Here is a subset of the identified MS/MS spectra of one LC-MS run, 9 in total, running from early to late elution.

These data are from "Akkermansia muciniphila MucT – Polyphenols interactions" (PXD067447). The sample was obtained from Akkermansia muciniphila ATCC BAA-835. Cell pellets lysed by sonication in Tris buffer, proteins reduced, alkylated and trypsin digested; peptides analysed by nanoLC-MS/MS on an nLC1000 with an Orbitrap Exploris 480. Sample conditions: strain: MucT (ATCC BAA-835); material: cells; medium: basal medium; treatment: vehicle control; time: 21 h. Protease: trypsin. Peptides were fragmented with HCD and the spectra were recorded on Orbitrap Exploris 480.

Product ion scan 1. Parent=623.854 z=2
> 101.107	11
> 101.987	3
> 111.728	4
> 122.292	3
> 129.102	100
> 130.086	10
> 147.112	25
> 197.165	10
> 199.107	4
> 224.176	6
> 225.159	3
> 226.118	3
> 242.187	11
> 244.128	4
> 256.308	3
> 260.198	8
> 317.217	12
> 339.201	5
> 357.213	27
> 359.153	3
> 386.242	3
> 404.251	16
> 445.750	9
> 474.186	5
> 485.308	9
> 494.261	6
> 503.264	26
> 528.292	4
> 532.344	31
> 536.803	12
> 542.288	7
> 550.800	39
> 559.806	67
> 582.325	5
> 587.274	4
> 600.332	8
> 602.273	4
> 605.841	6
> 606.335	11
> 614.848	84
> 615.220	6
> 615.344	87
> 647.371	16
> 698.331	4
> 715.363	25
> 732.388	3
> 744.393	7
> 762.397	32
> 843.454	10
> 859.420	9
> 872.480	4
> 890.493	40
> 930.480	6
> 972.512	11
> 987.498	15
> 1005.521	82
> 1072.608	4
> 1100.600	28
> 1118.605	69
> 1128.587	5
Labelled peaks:
| m/z | ion |
|---|---|
| 147.112 | y1 |
| 260.198 | y2 |
| 317.217 | y3 |
| 404.251 | y4 |
| 532.344 | y5 |
| 647.371 | y6 |
| 762.397 | y7 |
| 890.493 | y8 |
| 445.750 | y8++ |
| 1005.521 | y9 |
| 503.264 | y9++ |
| 1118.605 | y10 |
| 559.806 | y10++ |
| 242.187 | b2 |
| 357.213 | b3 |
| 485.308 | b4 |
| 600.332 | b5 |
| 715.363 | b6 |
| 843.454 | b7 |
| 930.480 | b8 |
| 987.498 | b9 |
| 494.261 | b9++ |
| 1100.600 | b10 |
| 550.800 | b10++ |
| 129.102 | y1-H2O |
| 130.086 | y1-NH3 |
| 386.242 | y4-H2O |
| 744.393 | y7-H2O |
| 872.480 | y8-H2O |
| 224.176 | b2-H2O |
| 225.159 | b2-NH3 |
| 339.201 | b3-H2O |
| 582.325 | b5-H2O |
| 698.331 | b6-NH3 |
| 542.288 | b10-NH3++ |
| 101.107 | a1 |
| 614.848 | precursor-H2O++ |
| 615.344 | precursor-NH3++ |
| 244.128 | int(DK) |
| 359.153 | int(DKD) |
| 474.186 | int(DKDD) |
Possible sequences:
- KLDKDDKSGLK (0.99)
Modifications: none | Elemental formula: C53H95N15O19

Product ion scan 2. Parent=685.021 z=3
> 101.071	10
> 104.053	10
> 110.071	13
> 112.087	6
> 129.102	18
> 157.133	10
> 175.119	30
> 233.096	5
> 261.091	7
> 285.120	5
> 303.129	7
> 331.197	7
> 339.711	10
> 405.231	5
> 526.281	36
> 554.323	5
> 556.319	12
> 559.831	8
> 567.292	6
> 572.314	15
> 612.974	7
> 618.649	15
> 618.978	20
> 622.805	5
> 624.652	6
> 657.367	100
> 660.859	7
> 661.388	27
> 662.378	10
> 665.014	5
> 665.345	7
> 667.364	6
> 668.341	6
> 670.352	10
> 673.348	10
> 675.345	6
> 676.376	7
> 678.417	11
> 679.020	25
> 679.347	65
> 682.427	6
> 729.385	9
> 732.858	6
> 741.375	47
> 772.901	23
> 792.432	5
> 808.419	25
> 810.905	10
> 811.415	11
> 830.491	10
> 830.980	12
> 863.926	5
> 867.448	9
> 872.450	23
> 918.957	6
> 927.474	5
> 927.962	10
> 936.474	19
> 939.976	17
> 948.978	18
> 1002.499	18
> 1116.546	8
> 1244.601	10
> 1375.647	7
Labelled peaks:
| m/z | ion |
|---|---|
| 175.119 | y1 |
| 678.417 | y5 |
| 339.711 | y5++ |
| 405.231 | y6++ |
| 526.281 | y9++ |
| 741.375 | y13++ |
| 303.129 | b4 |
| 572.314 | b6 |
| 1002.499 | b10 |
| 1116.546 | b12 |
| 1244.601 | b13 |
| 622.805 | b13++ |
| 1375.647 | b14 |
| 939.976 | b18++ |
| 661.388 | y5-NH3 |
| 331.197 | y5-NH3++ |
| 792.432 | y6-NH3 |
| 732.858 | y13-NH3++ |
| 810.905 | y14-NH3++ |
| 867.448 | y15-NH3++ |
| 285.120 | b4-H2O |
| 679.020 | precursor-H2O+++ |
| 679.347 | precursor-NH3+++ |
| 101.071 | immonium Q |
| 104.053 | immonium M |
| 110.071 | immonium H |
| 112.087 | immonium R-NH3 |
Possible sequences:
- SGGTIRPGFEGGQMPLHRR (0.90)
Modifications: none | Elemental formula: C87H141N31O25S

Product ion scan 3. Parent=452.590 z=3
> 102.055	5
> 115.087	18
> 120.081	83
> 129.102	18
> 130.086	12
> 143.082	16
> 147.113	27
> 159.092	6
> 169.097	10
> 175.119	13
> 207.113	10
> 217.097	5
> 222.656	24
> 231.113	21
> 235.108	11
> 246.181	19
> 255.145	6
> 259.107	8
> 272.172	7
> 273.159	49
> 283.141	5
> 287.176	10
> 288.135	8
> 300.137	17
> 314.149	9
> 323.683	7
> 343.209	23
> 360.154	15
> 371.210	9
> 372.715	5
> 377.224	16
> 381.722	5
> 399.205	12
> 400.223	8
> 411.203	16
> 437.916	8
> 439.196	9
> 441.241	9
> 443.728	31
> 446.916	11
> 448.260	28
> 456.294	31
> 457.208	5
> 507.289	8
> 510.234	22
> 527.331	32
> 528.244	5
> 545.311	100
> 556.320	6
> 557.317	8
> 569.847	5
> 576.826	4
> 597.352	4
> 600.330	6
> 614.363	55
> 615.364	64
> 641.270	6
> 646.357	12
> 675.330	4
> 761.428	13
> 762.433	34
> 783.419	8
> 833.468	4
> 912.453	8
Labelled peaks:
| m/z | ion |
|---|---|
| 175.119 | y1 |
| 222.656 | y3++ |
| 287.176 | y4++ |
| 400.223 | y6++ |
| 507.289 | y8++ |
| 557.317 | b4 |
| 783.419 | b6 |
| 912.453 | b7 |
| 556.320 | y4-NH3 |
| 576.826 | y9-NH3++ |
| 446.916 | precursor-NH3+++ |
| 102.055 | immonium E |
| 159.092 | immonium W |
Possible sequences:
- WRLTPEEIRR (0.90)
Modifications: none | Elemental formula: C60H98N20O16
Probable second peptide in the scan: AAFSAIAPR [z=2] - b2 143.082, y2 272.172, y3 343.209, y4 456.294, y5 527.331, y6 614.363, y7 761.428

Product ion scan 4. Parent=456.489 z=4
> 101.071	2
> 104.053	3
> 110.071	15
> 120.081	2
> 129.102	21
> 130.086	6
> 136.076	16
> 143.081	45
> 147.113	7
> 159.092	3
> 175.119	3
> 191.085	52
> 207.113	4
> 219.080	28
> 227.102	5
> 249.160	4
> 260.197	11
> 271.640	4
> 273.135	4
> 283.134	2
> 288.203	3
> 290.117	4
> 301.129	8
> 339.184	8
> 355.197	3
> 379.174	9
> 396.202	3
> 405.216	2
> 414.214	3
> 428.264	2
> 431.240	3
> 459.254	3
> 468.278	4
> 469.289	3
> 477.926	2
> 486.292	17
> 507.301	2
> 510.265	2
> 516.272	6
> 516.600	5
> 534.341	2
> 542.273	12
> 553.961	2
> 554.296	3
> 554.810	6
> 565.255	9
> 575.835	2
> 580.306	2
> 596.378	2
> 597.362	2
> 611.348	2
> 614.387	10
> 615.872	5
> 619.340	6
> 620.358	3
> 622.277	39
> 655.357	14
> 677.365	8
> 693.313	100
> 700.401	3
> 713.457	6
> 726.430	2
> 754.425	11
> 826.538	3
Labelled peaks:
| m/z | ion |
|---|---|
| 175.119 | y1 |
| 288.203 | y2 |
| 507.301 | y8++ |
| 575.835 | y9++ |
| 619.340 | y10++ |
| 477.926 | y12+++ |
| 516.272 | y13+++ |
| 553.961 | y14+++ |
| 249.160 | a2 |
| 104.053 | immonium M |
| 110.071 | immonium H |
| 136.076 | immonium Y |
| 554.296 | y14+++ 13C |
Possible sequences:
- YLDGHSHVPMRIEIR (0.90)
Modifications: none | Elemental formula: C80H127N25O22S
Probable second peptide in the scan: HYLQLVKPELK [z=3] - y1 147.113, y2 260.197, b2 301.129, b3 414.214, y4 486.292, b4 542.273, y5 614.387, b5 655.357, y6 713.457, b6 754.425, y7 826.538

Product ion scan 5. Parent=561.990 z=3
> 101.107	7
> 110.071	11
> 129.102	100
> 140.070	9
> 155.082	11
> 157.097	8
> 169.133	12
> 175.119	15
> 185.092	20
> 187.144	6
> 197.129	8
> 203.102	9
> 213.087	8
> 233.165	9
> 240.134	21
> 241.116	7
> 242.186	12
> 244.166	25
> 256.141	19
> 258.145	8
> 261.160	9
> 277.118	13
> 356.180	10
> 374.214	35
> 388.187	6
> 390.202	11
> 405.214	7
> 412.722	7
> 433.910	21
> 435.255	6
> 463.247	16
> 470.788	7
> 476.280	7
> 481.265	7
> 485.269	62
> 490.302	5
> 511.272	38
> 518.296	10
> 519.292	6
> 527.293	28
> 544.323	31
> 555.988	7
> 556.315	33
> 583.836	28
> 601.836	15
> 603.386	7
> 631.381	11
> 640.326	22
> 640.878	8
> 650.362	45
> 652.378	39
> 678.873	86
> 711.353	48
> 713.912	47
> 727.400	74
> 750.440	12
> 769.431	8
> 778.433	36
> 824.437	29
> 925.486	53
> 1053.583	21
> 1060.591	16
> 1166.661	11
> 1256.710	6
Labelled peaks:
| m/z | ion |
|---|---|
| 175.119 | y1 |
| 374.214 | y4 |
| 511.272 | y5 |
| 256.141 | y5++ |
| 711.353 | y7 |
| 356.180 | y7++ |
| 824.437 | y8 |
| 412.722 | y8++ |
| 925.486 | y9 |
| 463.247 | y9++ |
| 1053.583 | y10 |
| 527.293 | y10++ |
| 1166.661 | y11 |
| 583.836 | y11++ |
| 713.912 | y13++ |
| 476.280 | y13+++ |
| 778.433 | y14++ |
| 519.292 | y14+++ |
| 258.145 | b2 |
| 405.214 | b3 |
| 518.296 | b4 |
| 631.381 | b5 |
| 769.431 | y14-H2O++ |
| 240.134 | b2-H2O |
| 241.116 | b2-NH3 |
| 388.187 | b3-NH3 |
| 101.107 | a1 |
| 490.302 | a4 |
| 603.386 | a5 |
| 555.988 | precursor-H2O+++ |
| 556.315 | precursor-NH3+++ |
| 233.165 | int(FI-CO) |
| 242.186 | int(LK) |
| 261.160 | int(FI) |
| 277.118 | int(EF) |
| 390.202 | int(EFI) |
| 110.071 | immonium H |
Possible sequences:
- KEFILKTLAEHGAAR (0.99)
Modifications: none | Elemental formula: C76H126N22O21

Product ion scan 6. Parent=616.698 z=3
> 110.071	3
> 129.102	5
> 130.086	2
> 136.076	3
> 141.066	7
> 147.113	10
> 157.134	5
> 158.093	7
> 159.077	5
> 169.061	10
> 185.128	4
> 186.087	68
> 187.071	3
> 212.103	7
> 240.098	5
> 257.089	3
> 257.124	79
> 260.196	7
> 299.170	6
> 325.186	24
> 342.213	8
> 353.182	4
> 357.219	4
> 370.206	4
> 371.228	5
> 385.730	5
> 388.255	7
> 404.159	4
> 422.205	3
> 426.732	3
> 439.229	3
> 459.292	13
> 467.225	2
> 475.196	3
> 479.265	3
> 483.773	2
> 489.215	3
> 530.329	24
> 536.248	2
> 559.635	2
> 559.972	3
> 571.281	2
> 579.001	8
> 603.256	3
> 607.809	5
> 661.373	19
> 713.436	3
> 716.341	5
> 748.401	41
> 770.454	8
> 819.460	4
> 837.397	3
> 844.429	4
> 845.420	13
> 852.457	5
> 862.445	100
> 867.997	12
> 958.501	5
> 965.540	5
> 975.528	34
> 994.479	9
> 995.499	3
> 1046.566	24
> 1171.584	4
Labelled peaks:
| m/z | ion |
|---|---|
| 147.113 | y1 |
| 260.196 | y2 |
| 713.436 | y7 |
| 357.219 | y7++ |
| 770.454 | y8 |
| 385.730 | y8++ |
| 867.997 | y17++ |
| 579.001 | y17+++ |
| 852.457 | b8 |
| 426.732 | b8++ |
| 965.540 | b9 |
| 129.102 | y1-H2O |
| 130.086 | y1-NH3 |
| 325.186 | b6-NH3++ |
Possible sequences:
- IPADRIGELIGPGGKNIK (0.90)
Modifications: none | Elemental formula: C82H142N24O24
Probable second peptide in the scan: ANALNSMAAQIK [z=2] - b2 186.087, b3 257.124, b4 370.206, y3 388.255, y4 459.292, y5 530.329, b6 571.281, y6 661.373, y7 748.401, y8 862.445, y9 975.528, y10 1046.566

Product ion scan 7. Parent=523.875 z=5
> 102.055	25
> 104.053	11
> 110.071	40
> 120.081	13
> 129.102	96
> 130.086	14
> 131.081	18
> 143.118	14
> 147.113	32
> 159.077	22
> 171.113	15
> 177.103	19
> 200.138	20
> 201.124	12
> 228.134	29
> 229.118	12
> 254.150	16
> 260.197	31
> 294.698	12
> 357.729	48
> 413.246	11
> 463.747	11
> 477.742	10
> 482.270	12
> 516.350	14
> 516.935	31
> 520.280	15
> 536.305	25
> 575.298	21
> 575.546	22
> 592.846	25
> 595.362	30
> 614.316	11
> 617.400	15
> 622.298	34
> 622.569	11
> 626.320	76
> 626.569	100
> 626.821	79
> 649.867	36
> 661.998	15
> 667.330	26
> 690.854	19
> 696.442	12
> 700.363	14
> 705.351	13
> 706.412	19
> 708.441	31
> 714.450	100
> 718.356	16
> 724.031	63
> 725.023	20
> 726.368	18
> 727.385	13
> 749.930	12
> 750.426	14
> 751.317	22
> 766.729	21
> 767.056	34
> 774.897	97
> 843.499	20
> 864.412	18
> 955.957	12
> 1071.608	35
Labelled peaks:
| m/z | ion |
|---|---|
| 147.113 | y1 |
| 260.197 | y2 |
| 520.280 | y4 |
| 690.854 | y11++ |
| 726.368 | y12++ |
| 774.897 | y13++ |
| 516.935 | y13+++ |
| 667.330 | y17+++ |
| 724.031 | y19+++ |
| 766.729 | y20+++ |
| 171.113 | b2 |
| 129.102 | y1-H2O |
| 130.086 | y1-NH3 |
| 955.957 | y16-H2O++ |
| 143.118 | a2 |
| 102.055 | immonium E |
| 104.053 | immonium M |
| 110.071 | immonium H |
| 120.081 | immonium F |
Possible sequences:
- LGFKGLAENHPAYERGNIQMELK (0.90)
Modifications: none | Elemental formula: C116H183N33O34S
Probable second peptide in the scan: ASLNIDLEPTAVAKK [z=3] - b2 159.077, y5 516.350, b6 614.316, y6 617.400, y7 714.450, y8 843.499, y10 1071.608

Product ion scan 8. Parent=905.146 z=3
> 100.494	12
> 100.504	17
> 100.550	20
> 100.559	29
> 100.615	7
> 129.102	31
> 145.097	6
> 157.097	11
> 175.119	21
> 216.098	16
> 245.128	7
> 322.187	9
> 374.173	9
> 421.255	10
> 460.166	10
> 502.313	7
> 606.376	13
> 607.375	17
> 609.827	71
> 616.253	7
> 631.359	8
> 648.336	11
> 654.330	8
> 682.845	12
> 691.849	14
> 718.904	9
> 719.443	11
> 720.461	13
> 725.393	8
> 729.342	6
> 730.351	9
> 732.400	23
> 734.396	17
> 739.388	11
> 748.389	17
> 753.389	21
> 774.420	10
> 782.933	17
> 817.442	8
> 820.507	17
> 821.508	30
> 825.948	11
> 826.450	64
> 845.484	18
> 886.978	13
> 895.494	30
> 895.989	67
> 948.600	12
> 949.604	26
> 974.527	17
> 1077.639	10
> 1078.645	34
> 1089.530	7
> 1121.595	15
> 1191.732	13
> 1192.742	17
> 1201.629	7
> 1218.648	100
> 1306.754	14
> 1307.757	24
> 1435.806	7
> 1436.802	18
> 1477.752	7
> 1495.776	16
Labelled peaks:
| m/z | ion |
|---|---|
| 175.119 | y1 |
| 502.313 | y4 |
| 631.359 | y5 |
| 732.400 | y6 |
| 845.484 | y7 |
| 974.527 | y8 |
| 1121.595 | y9 |
| 1218.648 | y10 |
| 609.827 | y10++ |
| 753.389 | b8 |
| 648.336 | b13++ |
| 691.849 | b14++ |
| 1495.776 | b15 |
| 748.389 | b15++ |
| 1201.629 | y10-NH3 |
| 682.845 | b14-H2O++ |
| 1477.752 | b15-H2O |
| 739.388 | b15-H2O++ |
| 145.097 | a2 |
| 725.393 | a8 |
| 216.098 | int(AGS) |
| 374.173 | int(PFE) |
Possible sequences:
- TAGSSHLVKDLADSLPFELTEAQKR (0.99)
Modifications: none | Elemental formula: C118H193N33O40

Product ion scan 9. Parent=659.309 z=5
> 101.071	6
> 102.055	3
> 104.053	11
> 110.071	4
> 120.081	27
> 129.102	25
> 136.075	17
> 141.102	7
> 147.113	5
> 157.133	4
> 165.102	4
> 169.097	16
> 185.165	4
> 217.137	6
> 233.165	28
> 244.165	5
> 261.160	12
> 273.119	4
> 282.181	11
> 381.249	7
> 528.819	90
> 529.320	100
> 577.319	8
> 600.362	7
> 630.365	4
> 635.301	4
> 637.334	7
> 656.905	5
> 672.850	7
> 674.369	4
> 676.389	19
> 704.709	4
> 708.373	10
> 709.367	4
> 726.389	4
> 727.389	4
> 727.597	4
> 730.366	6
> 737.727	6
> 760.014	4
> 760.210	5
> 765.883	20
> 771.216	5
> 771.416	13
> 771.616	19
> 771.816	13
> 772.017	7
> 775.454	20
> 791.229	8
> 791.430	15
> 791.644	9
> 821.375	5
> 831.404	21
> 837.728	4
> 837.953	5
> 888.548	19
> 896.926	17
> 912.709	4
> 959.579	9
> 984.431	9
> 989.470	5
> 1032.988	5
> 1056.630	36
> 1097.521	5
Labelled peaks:
| m/z | ion |
|---|---|
| 637.334 | y10++ |
| 672.850 | y11++ |
| 708.373 | y12++ |
| 765.883 | y13++ |
| 831.404 | y14++ |
| 896.926 | y15++ |
| 989.470 | y17++ |
| 1032.988 | y18++ |
| 821.375 | b7 |
| 984.431 | b8 |
| 1097.521 | b9 |
| 101.071 | immonium Q |
| 102.055 | immonium E |
| 104.053 | immonium M |
| 110.071 | immonium H |
| 136.075 | immonium Y |
Possible sequences:
- YGKELDDYLMSGQMMDAAQAMHALYRQR (0.90)
Modifications: none | Elemental formula: C140H218N40O44S4
Probable second peptide in the scan: FLPALVVTDTLK [z=2] - y1 147.113, b2 261.160, y5 577.319, y6 676.389, y7 775.454, y8 888.548, y9 959.579, y10 1056.630